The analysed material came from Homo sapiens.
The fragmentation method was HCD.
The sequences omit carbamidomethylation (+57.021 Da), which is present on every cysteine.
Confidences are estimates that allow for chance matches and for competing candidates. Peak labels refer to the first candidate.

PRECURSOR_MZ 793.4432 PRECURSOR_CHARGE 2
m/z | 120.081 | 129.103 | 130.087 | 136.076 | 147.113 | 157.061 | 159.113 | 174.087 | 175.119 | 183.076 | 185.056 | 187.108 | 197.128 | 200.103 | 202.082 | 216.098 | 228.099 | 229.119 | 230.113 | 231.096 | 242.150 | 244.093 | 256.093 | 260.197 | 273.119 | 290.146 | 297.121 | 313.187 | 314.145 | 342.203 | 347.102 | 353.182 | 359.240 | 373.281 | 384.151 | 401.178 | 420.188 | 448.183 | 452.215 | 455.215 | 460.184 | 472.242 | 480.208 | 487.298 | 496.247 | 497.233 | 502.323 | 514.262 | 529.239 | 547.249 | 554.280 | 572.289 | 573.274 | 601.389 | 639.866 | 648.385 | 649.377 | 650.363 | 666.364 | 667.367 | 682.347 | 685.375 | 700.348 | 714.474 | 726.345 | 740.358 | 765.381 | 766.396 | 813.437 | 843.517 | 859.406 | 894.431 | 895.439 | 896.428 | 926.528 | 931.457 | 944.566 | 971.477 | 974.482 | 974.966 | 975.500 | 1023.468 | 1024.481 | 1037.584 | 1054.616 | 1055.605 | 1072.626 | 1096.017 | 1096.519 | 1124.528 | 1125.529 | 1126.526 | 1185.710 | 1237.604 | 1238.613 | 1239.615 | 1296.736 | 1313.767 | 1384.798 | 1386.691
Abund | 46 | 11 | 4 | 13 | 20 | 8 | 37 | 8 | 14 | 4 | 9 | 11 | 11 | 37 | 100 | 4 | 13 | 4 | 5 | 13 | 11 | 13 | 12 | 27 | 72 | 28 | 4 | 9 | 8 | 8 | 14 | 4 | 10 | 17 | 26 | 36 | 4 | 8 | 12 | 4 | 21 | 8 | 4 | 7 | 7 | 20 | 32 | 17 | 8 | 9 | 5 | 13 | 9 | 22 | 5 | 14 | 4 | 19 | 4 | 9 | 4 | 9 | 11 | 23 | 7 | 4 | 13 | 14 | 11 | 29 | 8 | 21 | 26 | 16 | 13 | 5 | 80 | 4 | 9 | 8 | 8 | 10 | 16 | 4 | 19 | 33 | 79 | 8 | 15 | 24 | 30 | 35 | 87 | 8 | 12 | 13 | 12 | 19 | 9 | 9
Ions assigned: 147.11 = y1, 260.20 = y2, 373.28 = y3, 502.32 = y4, 601.39 = y5, 714.47 = y6, 843.52 = y7, 944.57 = y8, 1072.63 = y9, 1185.71 = y10, 1313.77 = y11, 1384.80 = y12, 202.08 = b2, 273.12 = b3, 401.18 = b4, 514.26 = b5, 129.10 = y1-H2O, 130.09 = y1-NH3, 1054.62 = y9-H2O, 1055.61 = y9-NH3, 1296.74 = y11-NH3, 648.39 = y11-H2O(2+), 185.06 = b2-NH3, 256.09 = b3-NH3, 384.15 = b4-NH3, 496.25 = b5-H2O, 497.23 = b5-NH3, 726.35 = b7-NH3, 174.09 = a2, 200.10 = int AQ, 229.12 = int VE, 230.11 = int QT, 231.10 = int TE, 242.15 = int QL, 313.19 = int AQL, 314.15 = int NAQ, 342.20 = int ELV, 472.24 = int LQTE
Proposed peptide: SNAQLQTELVEILK (prob. 99%)
PTMs: none; Chemical formula: C69H120N18O24; Bond coverage: 12 of 13; Precursor neutral mass: 1584.872 Da; Residues whose order the peaks leave open: S1-N2